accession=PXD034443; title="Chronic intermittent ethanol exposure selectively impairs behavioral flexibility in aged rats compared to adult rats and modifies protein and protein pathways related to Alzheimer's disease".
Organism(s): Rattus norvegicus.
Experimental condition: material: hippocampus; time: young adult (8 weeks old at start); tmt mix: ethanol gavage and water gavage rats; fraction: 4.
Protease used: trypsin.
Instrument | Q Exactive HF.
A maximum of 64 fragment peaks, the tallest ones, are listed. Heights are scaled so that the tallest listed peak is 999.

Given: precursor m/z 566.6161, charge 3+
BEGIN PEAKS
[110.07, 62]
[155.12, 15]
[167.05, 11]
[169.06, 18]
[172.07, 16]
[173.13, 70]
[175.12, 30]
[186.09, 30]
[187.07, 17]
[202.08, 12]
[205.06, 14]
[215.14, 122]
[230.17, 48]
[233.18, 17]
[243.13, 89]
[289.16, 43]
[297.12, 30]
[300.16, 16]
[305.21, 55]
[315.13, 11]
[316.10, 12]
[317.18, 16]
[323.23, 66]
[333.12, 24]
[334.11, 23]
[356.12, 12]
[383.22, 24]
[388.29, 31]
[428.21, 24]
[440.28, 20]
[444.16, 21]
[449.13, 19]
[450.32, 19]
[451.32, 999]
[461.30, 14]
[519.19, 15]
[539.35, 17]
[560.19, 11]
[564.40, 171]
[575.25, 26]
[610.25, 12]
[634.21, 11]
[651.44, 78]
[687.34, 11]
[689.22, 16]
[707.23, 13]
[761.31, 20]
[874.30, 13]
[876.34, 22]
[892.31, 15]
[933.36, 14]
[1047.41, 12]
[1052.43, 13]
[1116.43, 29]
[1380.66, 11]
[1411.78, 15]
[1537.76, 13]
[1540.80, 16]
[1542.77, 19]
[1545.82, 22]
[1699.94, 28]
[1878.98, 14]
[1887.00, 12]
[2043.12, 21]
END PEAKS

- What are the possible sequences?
  LEGQM[Oxidation]GEDGNSIK[TMTpro], probability 99%

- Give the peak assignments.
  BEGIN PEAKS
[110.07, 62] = none
[155.12, 15] = none
[167.05, 11] = none
[169.06, 18] = internal-EG-18
[172.07, 16] = internal-GN
[173.13, 70] = none
[175.12, 30] = none
[186.09, 30] = internal-GQ
[187.07, 17] = internal-EG
[202.08, 12] = internal-NS
[205.06, 14] = internal-M[Oxidation]G
[215.14, 122] = a2
[230.17, 48] = none
[233.18, 17] = none
[243.13, 89] = b2
[289.16, 43] = none
[297.12, 30] = internal-EGQ-18
[300.16, 16] = b3
[305.21, 55] = intact tag
[315.13, 11] = internal-EGQ
[316.10, 12] = internal-M[Oxidation]GE-18
[317.18, 16] = none
[323.23, 66] = none
[333.12, 24] = internal-GQM[Oxidation]
[334.11, 23] = internal-M[Oxidation]GE
[356.12, 12] = none
[383.22, 24] = none
[388.29, 31] = none
[428.21, 24] = b4
[440.28, 20] = none
[444.16, 21] = none
[449.13, 19] = internal-M[Oxidation]GED
[450.32, 19] = none
[451.32, 999] = y1
[461.30, 14] = none
[519.19, 15] = none
[539.35, 17] = none
[560.19, 11] = none
[564.40, 171] = y2
[575.25, 26] = b5
[610.25, 12] = none
[634.21, 11] = none
[651.44, 78] = y3
[687.34, 11] = none
[689.22, 16] = none
[707.23, 13] = none
[761.31, 20] = b7
[874.30, 13] = none
[876.34, 22] = b8
[892.31, 15] = none
[933.36, 14] = b9
[1047.41, 12] = b10
[1052.43, 13] = none
[1116.43, 29] = b11-18
[1380.66, 11] = none
[1411.78, 15] = none
[1537.76, 13] = none
[1540.80, 16] = none
[1542.77, 19] = none
[1545.82, 22] = none
[1699.94, 28] = none
[1878.98, 14] = none
[1887.00, 12] = none
[2043.12, 21] = none
END PEAKS

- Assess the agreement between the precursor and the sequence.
  Error in ppm: +0.1 (calculated m/z 566.6160).

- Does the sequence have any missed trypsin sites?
  No site was missed.

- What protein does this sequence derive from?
  Neural cell adhesion molecule 1 (Ncam1, P13596), residues 617 to 629.

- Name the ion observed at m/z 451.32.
  Ion: y1. m/z: 451.32. Corresponds to the last residue (K), charge 1+.